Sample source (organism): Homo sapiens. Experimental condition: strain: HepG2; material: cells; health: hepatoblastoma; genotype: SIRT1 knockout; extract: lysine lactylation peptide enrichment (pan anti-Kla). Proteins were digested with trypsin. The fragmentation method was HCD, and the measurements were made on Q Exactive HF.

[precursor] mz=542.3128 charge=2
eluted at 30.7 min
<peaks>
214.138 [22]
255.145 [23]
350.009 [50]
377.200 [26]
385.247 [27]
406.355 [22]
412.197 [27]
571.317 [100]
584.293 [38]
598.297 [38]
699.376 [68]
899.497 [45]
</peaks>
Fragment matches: {"y5": 571.32, "b6": 699.38, "y7": 899.50, "b3": 385.25, "y2-NH3": 255.15}
Putative IDs:
#1 LAK[Lactyl]QGELPR	90%
PTMs: lactylation on K3; Observed mass: 1082.611 Da; Order not fixed by the main ion series: L1-A2, G5-E6, L7-R9